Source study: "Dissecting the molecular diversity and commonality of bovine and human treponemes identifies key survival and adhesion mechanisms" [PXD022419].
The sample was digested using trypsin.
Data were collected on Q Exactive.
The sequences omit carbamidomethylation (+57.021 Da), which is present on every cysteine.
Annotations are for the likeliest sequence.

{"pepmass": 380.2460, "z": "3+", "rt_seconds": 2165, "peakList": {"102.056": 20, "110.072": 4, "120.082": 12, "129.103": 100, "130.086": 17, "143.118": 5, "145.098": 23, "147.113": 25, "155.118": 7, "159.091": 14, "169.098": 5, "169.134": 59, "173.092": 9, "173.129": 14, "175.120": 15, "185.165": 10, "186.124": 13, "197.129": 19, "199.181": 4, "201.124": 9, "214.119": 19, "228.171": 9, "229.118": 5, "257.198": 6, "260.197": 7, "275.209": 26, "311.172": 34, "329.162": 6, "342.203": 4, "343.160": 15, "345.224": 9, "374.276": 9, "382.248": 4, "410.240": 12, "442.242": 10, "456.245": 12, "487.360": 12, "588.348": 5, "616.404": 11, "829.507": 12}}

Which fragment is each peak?
y1 +K: 147.113
y2 +K: 275.209
y3 +V: 374.276
y4 +L: 487.360
y5 +E: 616.404
y7 +NV: 829.507
y1-H2O: 129.103
y1-NH3: 130.086
y2-H2O: 257.198
Imm-E: 102.056

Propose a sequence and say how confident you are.
IPVNVELVKK
Probability: 99%